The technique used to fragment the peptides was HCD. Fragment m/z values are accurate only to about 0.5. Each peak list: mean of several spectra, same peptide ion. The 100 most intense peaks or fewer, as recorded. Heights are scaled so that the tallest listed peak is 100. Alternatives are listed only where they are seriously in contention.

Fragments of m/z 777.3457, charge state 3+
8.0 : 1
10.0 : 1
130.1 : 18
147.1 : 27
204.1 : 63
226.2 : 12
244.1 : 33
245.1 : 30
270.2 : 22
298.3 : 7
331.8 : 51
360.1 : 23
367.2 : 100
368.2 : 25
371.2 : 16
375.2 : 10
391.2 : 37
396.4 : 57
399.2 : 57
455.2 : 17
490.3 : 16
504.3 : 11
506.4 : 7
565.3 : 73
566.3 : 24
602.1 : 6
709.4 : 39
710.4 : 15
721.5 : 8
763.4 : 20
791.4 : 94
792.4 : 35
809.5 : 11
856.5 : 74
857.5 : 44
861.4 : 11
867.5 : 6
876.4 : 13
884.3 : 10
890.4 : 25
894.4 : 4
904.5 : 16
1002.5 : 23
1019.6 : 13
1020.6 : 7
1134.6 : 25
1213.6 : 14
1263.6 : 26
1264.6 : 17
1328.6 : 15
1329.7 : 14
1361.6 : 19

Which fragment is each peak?
130.1 -> y(1)-NH3+ | 147.1 -> y(1)+ | 204.1 -> y(2)+ | 270.2 -> b(2)+ | 298.3 -> y(5)++ | 331.8 -> b(6)-H3PO4++ | 367.2 -> y(3)+ | 368.2 -> y(3)+ M+1 | 371.2 -> a(3)+ | 396.4 -> b(7)-H3PO4++ | 399.2 -> b(3)+ | 565.3 -> b(5)-H3PO4+ | 566.3 -> b(5)-H3PO4+ M+1 | 709.4 -> y(6)+ | 710.4 -> y(6)+ M+1 | 721.5 -> y(12)++ | 791.4 -> b(7)-H3PO4+ | 792.4 -> b(7)-H3PO4+ M+1 | 856.5 -> y(7)+ | 857.5 -> y(7)+ M+1 | 861.4 -> a(7)+ | 884.3 -> b(15)-H3PO4++ | 904.5 -> b(8)-H3PO4+ | 1002.5 -> b(8)+ | 1019.6 -> b(9)-H3PO4+ | 1020.6 -> b(9)-H3PO4+ M+1 | 1134.6 -> b(10)-H3PO4+ | 1213.6 -> y(10)+ | 1263.6 -> b(11)-H3PO4+ | 1264.6 -> b(11)-H3PO4+ M+1 | 1328.6 -> y(11)+ | 1329.7 -> y(11)+ M+1 | 1361.6 -> b(11)+

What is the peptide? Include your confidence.
(ac)-AREPS(ph)PEIDDELFNEVYGK, probability 0.99

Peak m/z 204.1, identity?
The ion at m/z 204.1 is y(2)+, corresponding to the last 2 residues (GK), charge 1+.

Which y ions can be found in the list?
y1, y2, y3, y5, y6, y7, y10, y11 and y12.